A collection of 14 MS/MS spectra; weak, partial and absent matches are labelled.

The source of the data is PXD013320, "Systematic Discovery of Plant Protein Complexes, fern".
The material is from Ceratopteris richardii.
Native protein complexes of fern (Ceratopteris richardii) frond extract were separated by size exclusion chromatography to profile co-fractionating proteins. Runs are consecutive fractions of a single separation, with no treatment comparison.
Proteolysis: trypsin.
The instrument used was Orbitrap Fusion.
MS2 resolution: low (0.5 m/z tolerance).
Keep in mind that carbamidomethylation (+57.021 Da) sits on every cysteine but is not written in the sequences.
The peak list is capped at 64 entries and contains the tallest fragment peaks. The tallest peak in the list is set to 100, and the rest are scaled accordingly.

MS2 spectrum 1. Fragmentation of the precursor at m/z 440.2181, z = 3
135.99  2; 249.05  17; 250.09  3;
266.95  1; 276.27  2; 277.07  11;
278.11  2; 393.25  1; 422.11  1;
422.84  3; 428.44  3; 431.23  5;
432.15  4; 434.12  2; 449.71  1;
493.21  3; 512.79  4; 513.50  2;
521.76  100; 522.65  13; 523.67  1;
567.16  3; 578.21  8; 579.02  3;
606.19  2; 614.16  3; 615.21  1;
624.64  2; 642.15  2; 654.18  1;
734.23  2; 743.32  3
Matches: {"YLGSLNHEETR": "almost certain"}
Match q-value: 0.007
Interpreted peaks:
a2	249.05
y2	276.27
b2	277.07
y8++	493.21
y9-H2O++	512.79
y9++	521.76
y10++	578.21

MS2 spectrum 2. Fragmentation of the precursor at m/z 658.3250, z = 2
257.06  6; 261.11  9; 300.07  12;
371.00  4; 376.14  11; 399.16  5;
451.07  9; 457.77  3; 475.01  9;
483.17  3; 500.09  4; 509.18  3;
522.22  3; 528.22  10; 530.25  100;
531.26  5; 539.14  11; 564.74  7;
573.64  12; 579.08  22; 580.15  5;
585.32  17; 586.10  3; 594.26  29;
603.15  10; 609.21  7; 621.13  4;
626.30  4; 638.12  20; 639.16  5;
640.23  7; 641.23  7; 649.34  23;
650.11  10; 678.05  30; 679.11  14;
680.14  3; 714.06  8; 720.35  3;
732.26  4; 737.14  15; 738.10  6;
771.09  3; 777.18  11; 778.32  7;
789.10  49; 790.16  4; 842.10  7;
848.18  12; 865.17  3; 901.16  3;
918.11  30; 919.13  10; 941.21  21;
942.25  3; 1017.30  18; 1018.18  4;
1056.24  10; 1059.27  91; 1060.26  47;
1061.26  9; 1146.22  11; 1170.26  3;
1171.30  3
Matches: {"GAQPNAVVQEM(ox)R": "almost certain"}
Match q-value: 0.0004
Interpreted peaks:
b3	257.06
y3 or b5-NH3	451.07
y9++	530.25
b6	539.14
y4	579.08
y4 13C	580.15
y10-H2O++	585.32
y10++	594.26
b7-NH3	621.13
b7	638.12
b7 13C	639.16
parent-H2O++	649.34
y5	678.05
y5 13C	679.11
b8	737.14
b8 13C	738.10
y6	777.18
y7	848.18
b9	865.17
y9	1059.27
y9 13C	1060.26
y10-NH3	1170.26
y10-NH3 13C	1171.30

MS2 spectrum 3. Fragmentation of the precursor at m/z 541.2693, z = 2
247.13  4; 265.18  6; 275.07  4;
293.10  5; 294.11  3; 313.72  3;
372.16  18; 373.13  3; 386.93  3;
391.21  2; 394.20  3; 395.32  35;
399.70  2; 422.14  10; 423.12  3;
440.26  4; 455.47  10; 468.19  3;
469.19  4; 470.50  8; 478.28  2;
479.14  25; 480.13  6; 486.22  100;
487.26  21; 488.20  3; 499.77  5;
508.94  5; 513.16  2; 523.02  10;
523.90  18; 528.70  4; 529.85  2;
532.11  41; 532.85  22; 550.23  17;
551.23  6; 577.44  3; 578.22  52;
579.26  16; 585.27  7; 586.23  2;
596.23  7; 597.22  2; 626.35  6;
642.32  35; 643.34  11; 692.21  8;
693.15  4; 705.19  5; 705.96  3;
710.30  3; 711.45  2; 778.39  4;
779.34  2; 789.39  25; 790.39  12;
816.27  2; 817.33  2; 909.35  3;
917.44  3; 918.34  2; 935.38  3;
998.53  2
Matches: {"EYFGVNPQK": "almost certain"}
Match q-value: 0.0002
Interpreted peaks:
a2	265.18
b2	293.10
y3	372.16
y3 13C	373.13
y7++	395.32
b3-H2O	422.14
b3	440.26
b4-H2O	479.14
b4-H2O 13C	480.13
y4	486.22
y4 13C	487.26
parent-H2O++	532.11
b5-H2O	578.22
b5-H2O 13C	579.26
y5	585.27
y5 13C	586.23
b5	596.23
b5 13C	597.22
y6	642.32
y6 13C	643.34
b6-H2O	692.21
b6-H2O 13C	693.15
b6	710.30
y7	789.39
y7 13C	790.39
b8-H2O	917.44

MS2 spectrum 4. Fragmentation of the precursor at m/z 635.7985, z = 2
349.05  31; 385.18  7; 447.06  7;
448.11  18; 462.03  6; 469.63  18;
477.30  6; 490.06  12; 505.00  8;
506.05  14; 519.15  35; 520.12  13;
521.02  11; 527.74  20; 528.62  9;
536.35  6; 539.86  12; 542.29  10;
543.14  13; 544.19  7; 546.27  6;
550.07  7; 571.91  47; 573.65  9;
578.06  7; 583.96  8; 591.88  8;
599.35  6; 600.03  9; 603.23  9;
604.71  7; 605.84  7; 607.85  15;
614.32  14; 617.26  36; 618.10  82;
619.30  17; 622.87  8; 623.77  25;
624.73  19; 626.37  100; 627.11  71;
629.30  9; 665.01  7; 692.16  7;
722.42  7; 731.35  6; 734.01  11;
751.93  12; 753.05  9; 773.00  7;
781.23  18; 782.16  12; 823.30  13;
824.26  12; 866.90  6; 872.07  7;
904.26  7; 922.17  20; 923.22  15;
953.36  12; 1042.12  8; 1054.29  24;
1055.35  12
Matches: {"SETGDYVAVSSR": "almost certain"}
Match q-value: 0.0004
Interpreted peaks:
y3	349.05
y4	448.11
a5	462.03
y9++	477.30
b5	490.06
y5	519.15
y5 13C	520.12
y10++	527.74
y6	618.10
y6 13C	619.30
parent-H2O++	626.37
b7-H2O	734.01
y7	781.23
y7 13C	782.16
b8	823.30
b9-H2O	904.26
b9	922.17
y9	953.36
y10	1054.29
y10 13C	1055.35

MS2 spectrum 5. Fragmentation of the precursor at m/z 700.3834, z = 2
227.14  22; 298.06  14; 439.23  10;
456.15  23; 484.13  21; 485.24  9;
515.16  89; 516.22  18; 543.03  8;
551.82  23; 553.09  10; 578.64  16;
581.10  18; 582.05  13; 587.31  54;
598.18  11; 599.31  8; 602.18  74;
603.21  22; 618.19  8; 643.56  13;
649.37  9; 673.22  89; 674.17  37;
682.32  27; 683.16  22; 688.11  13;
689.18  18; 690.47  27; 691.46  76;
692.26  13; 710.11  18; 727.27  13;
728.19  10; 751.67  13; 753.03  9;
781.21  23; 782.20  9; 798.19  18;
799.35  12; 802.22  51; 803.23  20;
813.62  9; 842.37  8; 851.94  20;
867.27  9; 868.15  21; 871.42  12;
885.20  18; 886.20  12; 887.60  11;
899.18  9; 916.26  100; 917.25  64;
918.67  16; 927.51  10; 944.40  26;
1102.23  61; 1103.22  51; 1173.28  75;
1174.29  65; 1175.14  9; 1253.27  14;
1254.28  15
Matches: {"LLAWNEASPSAIK": "almost certain"}
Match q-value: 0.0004
Interpreted peaks:
b2	227.14
b3	298.06
a4	456.15
b4	484.13
b4 13C	485.24
y5	515.16
y5 13C	516.22
y10++	551.82
b5-NH3	581.10
y11++	587.31
b5	598.18
y6	602.18
y6 13C	603.21
y7	673.22
y7 13C	674.17
parent-H2O++	691.46
b6-NH3	710.11
b6	727.27
b7-NH3	781.21
b7-NH3 13C	782.20
b7	798.19
y8	802.22
y8 13C	803.23
b8-H2O	867.27
b8	885.20
b8 13C	886.20
y9	916.26
y9 13C	917.25
y10	1102.23
y10 13C	1103.22
y11	1173.28
y11 13C	1174.29

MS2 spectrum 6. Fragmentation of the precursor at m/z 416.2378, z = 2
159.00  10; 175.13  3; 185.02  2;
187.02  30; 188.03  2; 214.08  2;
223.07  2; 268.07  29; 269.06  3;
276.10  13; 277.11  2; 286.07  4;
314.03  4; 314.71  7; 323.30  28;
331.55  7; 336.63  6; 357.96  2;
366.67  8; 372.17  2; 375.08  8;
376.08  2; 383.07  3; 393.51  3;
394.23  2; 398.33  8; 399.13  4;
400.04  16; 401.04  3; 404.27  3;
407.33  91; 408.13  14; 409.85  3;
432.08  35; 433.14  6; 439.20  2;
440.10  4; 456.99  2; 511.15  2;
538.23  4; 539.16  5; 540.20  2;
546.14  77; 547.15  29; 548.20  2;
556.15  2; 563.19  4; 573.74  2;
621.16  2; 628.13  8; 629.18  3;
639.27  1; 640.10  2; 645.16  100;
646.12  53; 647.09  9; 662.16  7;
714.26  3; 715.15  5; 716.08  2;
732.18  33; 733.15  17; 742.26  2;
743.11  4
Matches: {"VSVNGVTR": "almost certain"}
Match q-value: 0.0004
Interpreted peaks:
a2	159.00
b2	187.02
b3-H2O	268.07
y2	276.10
b3	286.07
y6++	323.30
y7++	366.67
y3	375.08
y3 13C	376.08
b4-NH3	383.07
b4	400.04
b4 13C	401.04
parent-H2O++	407.33
y4	432.08
y4 13C	433.14
b5-NH3	440.10
b6-H2O	538.23
b6-NH3	539.16
b6-NH3 13C	540.20
y5	546.14
y5 13C	547.15
b6	556.15
y6	645.16
y6 13C	646.12
y7-H2O	714.26
y7	732.18
y7 13C	733.15

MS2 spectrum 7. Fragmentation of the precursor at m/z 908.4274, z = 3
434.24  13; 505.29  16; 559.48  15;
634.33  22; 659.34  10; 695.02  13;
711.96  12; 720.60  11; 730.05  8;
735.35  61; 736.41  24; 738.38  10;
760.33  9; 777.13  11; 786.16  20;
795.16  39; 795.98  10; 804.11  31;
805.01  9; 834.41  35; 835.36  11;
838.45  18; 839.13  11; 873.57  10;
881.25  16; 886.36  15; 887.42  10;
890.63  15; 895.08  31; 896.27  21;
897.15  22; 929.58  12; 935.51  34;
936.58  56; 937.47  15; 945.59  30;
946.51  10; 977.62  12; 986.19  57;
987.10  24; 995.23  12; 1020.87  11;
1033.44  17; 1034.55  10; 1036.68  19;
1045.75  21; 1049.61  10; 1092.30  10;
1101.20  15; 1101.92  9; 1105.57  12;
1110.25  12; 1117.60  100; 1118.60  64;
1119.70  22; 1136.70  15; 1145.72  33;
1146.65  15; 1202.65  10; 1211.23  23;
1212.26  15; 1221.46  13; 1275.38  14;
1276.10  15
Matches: {"ESALTEAHIENYMEGLTVTEAMQR": "almost certain"}
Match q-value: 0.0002
Interpreted peaks:
y3	434.24
y4	505.29
y5	634.33
y6	735.35
y6 13C	736.41
y7	834.41
y7 13C	835.36
b15++	838.45
b16++	895.08
y8	935.51
b17-H2O++	936.58
b17++	945.59
b18-H2O++	986.19
b18++	995.23
b19-H2O++	1036.68
b19++	1045.75
b20-H2O++	1101.20
y10	1105.57
b20++	1110.25
b21-H2O++	1136.70
b21++	1145.72
b22++	1211.23
b23++	1275.38

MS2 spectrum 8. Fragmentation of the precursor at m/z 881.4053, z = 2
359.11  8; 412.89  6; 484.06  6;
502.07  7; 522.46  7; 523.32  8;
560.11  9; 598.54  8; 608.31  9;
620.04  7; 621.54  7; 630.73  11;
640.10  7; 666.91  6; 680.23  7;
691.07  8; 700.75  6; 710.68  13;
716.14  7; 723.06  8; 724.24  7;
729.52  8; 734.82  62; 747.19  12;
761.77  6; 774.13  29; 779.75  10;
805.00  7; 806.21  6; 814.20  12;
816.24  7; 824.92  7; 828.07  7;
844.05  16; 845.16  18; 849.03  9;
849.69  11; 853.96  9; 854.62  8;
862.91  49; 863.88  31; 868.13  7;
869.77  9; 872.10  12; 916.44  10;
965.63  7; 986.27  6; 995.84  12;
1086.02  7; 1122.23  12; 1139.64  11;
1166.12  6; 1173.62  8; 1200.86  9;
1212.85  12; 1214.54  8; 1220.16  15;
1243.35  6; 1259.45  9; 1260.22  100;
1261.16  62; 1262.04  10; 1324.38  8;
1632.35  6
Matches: {"VDTSVPIEETMHEM(ox)K": "more likely than not", "VDTSVPIEETM(ox)HEMK": "less likely"}
Same sequence; the site is what is uncertain.
Interpreted peaks (best match):
b5-H2O	484.06
b5	502.07
y4	560.11
y10++	630.73
y11++	680.23
b13++	734.82
y10	1260.22
y10 13C	1261.16

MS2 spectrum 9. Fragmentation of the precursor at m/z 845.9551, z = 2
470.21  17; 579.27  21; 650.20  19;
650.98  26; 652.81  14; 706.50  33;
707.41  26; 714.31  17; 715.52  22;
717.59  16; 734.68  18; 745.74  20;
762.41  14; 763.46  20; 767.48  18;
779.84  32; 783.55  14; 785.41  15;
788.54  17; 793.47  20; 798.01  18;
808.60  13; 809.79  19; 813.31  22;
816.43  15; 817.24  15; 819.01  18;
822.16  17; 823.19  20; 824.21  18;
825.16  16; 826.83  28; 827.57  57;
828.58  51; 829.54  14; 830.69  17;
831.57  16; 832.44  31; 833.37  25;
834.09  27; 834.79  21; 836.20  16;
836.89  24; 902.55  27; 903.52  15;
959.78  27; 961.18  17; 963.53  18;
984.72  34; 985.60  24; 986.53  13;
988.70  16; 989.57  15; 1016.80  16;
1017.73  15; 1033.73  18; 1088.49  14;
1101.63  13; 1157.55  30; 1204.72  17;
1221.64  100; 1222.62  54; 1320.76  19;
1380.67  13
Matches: {"AGELVGNSLSFAADLVK": "highly likely"}
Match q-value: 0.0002
Interpreted peaks:
b5	470.21
y14++	717.59
y7	763.46
parent-H2O++	836.89
y9	963.53
y12	1221.64
y12 13C	1222.62
y13	1320.76

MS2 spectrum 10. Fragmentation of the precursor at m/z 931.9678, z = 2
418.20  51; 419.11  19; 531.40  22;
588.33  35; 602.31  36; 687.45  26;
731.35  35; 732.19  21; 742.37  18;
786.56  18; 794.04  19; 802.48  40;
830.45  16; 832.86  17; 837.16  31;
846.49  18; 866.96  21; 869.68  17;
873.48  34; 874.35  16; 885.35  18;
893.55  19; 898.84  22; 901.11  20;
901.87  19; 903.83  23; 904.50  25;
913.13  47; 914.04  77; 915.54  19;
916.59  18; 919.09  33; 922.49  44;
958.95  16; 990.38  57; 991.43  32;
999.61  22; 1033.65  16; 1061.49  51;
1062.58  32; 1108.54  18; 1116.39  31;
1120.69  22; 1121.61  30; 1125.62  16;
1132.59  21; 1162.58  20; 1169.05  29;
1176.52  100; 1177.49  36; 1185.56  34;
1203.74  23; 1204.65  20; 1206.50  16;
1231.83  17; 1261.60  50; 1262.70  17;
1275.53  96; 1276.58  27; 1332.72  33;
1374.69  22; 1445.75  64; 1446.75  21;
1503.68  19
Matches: {"FVLEVVDACVEAIGADR": "almost certain"}
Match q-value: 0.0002
Interpreted peaks:
y4	418.20
y4 13C	419.11
y5 or y10++	531.40
b5	588.33
y6	602.31
b6	687.45
y7	731.35
y7 13C	732.19
b7	802.48
y8	830.45
b8	873.48
b8 13C	874.35
parent-H2O++	922.49
y9	990.38
y9 13C	991.43
y10	1061.49
y10 13C	1062.58
b10	1132.59
y11	1176.52
y11 13C	1177.49
b11	1261.60
b11 13C	1262.70
y12	1275.53
y12 13C	1276.58
b12	1332.72
y13	1374.69
b13	1445.75
b13 13C	1446.75
y14	1503.68

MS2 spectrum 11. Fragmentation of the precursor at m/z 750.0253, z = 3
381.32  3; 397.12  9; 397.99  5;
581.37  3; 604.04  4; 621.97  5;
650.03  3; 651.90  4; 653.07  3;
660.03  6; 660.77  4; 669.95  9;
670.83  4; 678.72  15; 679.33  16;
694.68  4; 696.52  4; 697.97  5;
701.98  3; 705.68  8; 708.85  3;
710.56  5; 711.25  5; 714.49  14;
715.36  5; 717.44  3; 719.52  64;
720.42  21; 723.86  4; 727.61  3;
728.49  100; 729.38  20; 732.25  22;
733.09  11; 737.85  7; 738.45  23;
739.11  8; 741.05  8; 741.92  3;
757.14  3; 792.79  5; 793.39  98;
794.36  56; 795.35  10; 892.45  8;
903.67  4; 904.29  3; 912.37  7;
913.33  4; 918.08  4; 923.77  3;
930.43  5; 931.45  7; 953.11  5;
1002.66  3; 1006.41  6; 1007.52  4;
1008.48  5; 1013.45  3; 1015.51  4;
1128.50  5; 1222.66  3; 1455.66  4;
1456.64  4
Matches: {"EDVVKEDDPTNNVPDTVFSK": "almost certain"}
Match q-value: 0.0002
Interpreted peaks:
y3	381.32
y7++	397.12
y5	581.37
b11++	621.97
y12++	660.03
b12-H2O++	669.95
b12++	678.72
y6	696.52
y13++	717.44
b13-H2O++	719.52
b13++	728.49
y7	793.39
y7 13C	794.36
y8	892.45
y16++	903.67
b8-H2O	912.37
b8	930.43
y17++	953.11
y18++	1002.66
y9	1006.41
y9 13C	1007.52
b10	1128.50
b13	1455.66
b13 13C	1456.64

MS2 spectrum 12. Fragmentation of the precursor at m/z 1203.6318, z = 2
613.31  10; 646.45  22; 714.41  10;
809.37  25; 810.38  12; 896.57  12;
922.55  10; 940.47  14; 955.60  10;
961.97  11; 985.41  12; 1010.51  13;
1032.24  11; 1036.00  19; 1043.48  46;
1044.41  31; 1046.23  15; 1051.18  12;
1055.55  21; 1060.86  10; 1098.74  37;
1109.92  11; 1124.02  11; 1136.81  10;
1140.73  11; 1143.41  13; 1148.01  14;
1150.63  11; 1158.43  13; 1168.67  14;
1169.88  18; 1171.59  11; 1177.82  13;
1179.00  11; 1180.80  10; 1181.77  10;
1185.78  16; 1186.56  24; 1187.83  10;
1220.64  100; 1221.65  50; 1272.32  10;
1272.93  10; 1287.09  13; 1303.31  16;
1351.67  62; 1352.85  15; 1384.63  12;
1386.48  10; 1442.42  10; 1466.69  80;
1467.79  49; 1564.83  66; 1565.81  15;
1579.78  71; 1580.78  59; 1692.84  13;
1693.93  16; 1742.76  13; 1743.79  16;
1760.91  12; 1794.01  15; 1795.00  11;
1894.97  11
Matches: {"AAAAGGLTTLIDMPLNSYPTTVTK": "almost certain"}
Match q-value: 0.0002
Interpreted peaks:
b8	613.31
y6	646.45
b9	714.41
y7	809.37
y7 13C	810.38
y8	896.57
b11-H2O	922.55
b11	940.47
y9	1010.51
b12	1055.55
b13	1186.56
y11	1220.64
y11 13C	1221.65
y12	1351.67
y12 13C	1352.85
y13	1466.69
y13 13C	1467.79
y14	1579.78
y14 13C	1580.78
y15	1692.84
y15 13C	1693.93
b18-H2O	1742.76
b18-NH3	1743.79
b18	1760.91
y16	1794.01
y16 13C	1795.00
y17	1894.97

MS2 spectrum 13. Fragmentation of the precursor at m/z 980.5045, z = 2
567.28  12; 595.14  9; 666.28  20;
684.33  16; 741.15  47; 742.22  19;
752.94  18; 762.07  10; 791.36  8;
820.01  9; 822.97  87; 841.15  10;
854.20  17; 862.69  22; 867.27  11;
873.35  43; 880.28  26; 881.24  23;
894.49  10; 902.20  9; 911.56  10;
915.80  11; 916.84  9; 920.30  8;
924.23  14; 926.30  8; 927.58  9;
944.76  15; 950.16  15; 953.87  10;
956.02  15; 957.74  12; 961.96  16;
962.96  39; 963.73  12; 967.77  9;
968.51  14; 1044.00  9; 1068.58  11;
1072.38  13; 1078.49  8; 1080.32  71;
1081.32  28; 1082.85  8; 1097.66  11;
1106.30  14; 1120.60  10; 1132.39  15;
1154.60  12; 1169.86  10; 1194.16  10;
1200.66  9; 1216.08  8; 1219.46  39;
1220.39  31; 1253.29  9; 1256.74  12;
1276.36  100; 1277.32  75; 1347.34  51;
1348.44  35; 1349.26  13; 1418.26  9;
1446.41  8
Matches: {"DVTPTVAPVPELPPNEER": "highly likely"}
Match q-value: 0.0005
Interpreted peaks:
b6-H2O	595.14
y6	741.15
y6 13C	742.22
y15++	822.97
y7	854.20
y16++	873.35
b9	880.28
y9	1080.32
y9 13C	1081.32
b11	1106.30
b12	1219.46
b12 13C	1220.39
y11	1276.36
y11 13C	1277.32
y12	1347.34
y12 13C	1348.44

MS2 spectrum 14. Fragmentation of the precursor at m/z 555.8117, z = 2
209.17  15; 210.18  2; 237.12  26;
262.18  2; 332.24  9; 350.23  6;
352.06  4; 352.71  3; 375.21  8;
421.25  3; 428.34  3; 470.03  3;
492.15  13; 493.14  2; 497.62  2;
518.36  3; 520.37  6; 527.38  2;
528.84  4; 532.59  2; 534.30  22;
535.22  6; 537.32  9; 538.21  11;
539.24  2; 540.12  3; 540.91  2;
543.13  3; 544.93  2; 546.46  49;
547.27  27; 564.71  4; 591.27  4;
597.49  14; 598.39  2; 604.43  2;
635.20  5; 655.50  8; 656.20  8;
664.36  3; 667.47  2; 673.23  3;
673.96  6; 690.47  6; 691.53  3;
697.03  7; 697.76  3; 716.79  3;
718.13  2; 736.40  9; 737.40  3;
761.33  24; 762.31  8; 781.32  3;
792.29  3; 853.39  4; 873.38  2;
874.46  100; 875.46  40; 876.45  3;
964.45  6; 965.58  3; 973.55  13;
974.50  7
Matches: {"HVIAVTDLDK": "almost certain"}
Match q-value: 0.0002
Interpreted peaks:
a2	209.17
b2	237.12
y2	262.18
b3-H2O	332.24
b3	350.23
y3	375.21
b4	421.25
b5	520.37
parent-H2O++	546.46
y5	591.27
b7	736.40
b7 13C	737.40
y7	761.33
y7 13C	762.31
y8	874.46
y8 13C	875.46
b9	964.45
b9 13C	965.58
y9	973.55
y9 13C	974.50